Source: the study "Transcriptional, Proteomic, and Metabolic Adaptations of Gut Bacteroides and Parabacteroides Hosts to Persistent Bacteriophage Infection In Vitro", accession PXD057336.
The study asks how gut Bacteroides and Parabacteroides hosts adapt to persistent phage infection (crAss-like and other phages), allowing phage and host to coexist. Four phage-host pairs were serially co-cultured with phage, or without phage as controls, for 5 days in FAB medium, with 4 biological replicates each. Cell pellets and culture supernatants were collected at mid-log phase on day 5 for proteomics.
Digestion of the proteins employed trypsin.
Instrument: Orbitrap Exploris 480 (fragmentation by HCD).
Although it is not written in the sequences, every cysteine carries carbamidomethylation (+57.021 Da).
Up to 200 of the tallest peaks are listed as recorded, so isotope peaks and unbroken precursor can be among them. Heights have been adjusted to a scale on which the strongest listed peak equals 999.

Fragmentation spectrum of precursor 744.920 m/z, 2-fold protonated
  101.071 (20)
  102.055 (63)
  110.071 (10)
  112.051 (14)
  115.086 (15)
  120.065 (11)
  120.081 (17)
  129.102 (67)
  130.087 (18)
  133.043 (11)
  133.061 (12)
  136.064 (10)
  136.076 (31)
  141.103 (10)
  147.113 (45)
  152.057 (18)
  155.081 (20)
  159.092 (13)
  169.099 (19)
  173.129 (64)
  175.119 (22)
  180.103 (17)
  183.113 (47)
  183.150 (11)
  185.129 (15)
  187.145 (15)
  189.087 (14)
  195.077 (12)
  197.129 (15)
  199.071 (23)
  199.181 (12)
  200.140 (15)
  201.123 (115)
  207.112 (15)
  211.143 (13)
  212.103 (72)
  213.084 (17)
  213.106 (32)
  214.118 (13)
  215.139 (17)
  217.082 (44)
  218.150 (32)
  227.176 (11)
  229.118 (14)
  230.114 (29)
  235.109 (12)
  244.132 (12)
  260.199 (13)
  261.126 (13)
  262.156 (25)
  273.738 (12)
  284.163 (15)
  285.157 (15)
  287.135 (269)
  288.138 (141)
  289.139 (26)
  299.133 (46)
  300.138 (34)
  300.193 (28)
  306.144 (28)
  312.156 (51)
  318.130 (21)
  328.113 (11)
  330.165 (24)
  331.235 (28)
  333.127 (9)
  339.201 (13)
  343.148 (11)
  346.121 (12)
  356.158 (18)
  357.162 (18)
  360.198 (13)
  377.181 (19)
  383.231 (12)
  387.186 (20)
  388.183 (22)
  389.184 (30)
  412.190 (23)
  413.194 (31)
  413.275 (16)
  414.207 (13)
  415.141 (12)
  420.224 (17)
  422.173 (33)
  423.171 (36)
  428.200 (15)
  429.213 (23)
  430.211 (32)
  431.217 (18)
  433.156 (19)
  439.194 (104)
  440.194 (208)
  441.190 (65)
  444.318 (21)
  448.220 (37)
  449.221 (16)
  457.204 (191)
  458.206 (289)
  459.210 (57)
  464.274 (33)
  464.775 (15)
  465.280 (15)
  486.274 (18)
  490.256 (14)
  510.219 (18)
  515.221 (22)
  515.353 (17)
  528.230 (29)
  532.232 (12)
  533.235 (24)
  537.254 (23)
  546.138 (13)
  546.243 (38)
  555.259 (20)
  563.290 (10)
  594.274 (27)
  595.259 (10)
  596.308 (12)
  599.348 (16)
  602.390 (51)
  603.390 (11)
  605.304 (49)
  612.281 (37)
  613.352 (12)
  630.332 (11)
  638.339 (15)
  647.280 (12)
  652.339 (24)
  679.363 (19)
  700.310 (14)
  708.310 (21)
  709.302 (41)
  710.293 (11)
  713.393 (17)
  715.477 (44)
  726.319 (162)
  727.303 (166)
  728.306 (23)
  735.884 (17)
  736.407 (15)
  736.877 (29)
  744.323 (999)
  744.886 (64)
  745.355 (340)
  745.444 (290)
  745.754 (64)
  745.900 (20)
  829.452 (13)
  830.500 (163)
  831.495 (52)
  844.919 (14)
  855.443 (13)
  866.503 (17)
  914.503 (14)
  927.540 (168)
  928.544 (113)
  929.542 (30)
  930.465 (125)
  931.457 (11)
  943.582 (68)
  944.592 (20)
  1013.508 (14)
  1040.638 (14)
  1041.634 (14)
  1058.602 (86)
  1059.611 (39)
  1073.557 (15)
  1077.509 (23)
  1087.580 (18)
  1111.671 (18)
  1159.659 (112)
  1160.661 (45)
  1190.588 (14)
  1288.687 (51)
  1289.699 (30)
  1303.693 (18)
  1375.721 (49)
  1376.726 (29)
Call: LSETDIDLSALLAK
ID confidence: good
Modified residues: none
Molecular formula: C65H113N15O24
Calculated mass: 1487.8083 Da
Bonds covered: 13 of 13
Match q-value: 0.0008
Order not fixed by the main ion series: none
Ions assigned:
- 102.055: imm(E)
- 129.102: y1-H2O
- 130.087: y1-NH3
- 147.113: y1
- 173.129: a2
- 183.113: b2-H2O
- 200.140: y2-H2O
- 201.123: b2
- 218.150: y2
- 312.156: b3-H2O
- 318.130: internal-SET
- 328.113: internal-ETD-H2O
- 330.165: b3
- 331.235: y3
- 346.121: internal-ETD
- 387.186: internal-DLSA
- 433.156: internal-SETD
- 444.318: y4
- 459.210: internal-ETDI
- 515.353: y5
- 528.230: b5-H2O
- 546.243: b5
- 602.390: y6
- 603.390: y6 13C
- 679.363: y13-H2O^2+
- 715.477: y7
- 736.407: prec-NH3^2+
- 830.500: y8
- 943.582: y9
- 944.592: y9 13C
- 1058.602: y10
- 1059.611: y10 13C
- 1159.659: y11
- 1160.661: y11 13C
- 1288.687: y12
- 1289.699: y12 13C
- 1375.721: y13
- 1376.726: y13 13C